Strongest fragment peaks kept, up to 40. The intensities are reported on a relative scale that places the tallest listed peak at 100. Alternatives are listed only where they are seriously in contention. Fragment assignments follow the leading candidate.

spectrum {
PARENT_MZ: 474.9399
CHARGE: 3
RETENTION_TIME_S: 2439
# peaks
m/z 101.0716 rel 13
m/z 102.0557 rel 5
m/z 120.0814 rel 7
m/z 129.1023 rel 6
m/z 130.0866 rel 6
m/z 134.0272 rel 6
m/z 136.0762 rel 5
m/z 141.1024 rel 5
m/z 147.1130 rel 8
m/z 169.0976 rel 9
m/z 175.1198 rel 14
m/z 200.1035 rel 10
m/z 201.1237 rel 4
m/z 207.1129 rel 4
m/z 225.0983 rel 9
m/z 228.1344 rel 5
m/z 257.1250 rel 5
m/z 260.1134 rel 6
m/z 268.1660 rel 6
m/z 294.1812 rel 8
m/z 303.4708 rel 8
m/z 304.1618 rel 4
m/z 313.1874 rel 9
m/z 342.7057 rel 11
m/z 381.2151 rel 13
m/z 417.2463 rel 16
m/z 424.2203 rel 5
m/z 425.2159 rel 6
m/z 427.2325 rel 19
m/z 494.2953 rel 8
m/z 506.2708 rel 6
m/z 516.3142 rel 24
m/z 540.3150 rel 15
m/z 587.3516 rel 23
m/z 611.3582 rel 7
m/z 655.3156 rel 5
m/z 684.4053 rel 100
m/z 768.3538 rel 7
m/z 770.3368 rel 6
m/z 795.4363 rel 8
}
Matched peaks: 175.1198 is y1 +R | 304.1618 is y2 +E | 417.2463 is y3 +L | 516.3142 is y4 +V | 587.3516 is y5 +A | 294.1812 is y5(2+) | 684.4053 is y6 +P | 342.7057 is y6(2+) | 228.1344 is b2 +VQ | 427.2325 is b4 +QA | 540.3150 is b5 +L | 611.3582 is b6 +A | 795.4363 is y7-17 | 141.1024 is int PA-28 | 169.0976 is int PA | 200.1035 is int QA | 257.1250 is int QQ | 268.1660 is int PAV | 313.1874 is int QAL | 101.0716 is Q immonium | 102.0557 is E immonium
Ranked matches: {"VQQALAQPAVLER": 0.99}
Modifications: none; Molecular formula: C62H107N19O19; Precursor mass error: -0.8 ppm; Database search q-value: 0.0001; Measured neutral mass: 1421.798 Da; Residues whose order the peaks leave open: V1-Q2, Q3-A4

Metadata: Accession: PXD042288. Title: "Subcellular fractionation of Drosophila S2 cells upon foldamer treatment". In terms of species, the sample is from Drosophila melanogaster. Sample conditions: material: cultured cells; medium: Schneider's Drosophila medium; time: 48 h. The proteins were cleaved with trypsin. Instrument: Q Exactive HF (fragmentation by HCD).